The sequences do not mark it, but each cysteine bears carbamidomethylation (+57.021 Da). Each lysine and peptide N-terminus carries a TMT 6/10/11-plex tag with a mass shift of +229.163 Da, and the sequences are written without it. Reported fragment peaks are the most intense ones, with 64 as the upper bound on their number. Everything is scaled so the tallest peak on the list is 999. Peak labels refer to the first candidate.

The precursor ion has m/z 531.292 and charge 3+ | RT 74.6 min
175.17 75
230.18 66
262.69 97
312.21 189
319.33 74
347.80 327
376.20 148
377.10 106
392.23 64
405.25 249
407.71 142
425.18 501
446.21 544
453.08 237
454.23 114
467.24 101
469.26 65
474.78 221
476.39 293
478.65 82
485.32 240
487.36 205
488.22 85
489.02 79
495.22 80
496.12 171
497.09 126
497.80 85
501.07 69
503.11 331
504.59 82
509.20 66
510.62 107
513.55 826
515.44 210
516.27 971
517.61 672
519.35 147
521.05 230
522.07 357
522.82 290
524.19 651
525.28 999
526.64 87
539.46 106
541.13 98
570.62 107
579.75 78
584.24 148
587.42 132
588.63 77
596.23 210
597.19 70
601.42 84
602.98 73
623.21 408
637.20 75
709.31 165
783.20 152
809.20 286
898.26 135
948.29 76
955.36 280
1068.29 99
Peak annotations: 175.17 = y1 +R, 312.21 = y2 +H, 425.18 = y3 +L, 524.19 = y4 +V, 262.69 = y4(2+), 637.20 = y5 +L, 319.33 = y5(2+), 347.80 = y6(2+) +G, 809.20 = y7 +N[Deamidated], 405.25 = y7(2+), 485.32 = y8(2+) +C, 623.21 = b3 +FVF, 783.20 = b4 +C, 392.23 = b4(2+), 898.26 = b5 +N[Deamidated], 955.36 = b6 +G, 478.65 = b6(2+), 1068.29 = b7 +L, 584.24 = b8(2+) +V, 709.31 = b10(2+) +LH, 469.26 = b6-H2O(2+), 476.39 = b2 or y8-H2O(2+), 525.28 = prec-H2O(3+)
Sequences that fit:
1. FVFCN[Deamidated]GLVLHR: firm, 99%
PTMs: deamidation on N5
Calculated monoisotopic mass: 1590.8544 Da
Matched intensity: 41%
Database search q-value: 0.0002
Organism: Mus musculus
Observed mass: 1590.854 Da

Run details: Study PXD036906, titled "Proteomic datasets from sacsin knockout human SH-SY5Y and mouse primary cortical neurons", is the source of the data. The biological source of the sample is Mus musculus. Digestion was done with trypsin. These are CID spectra. Fragment m/z values are accurate only to about 0.5.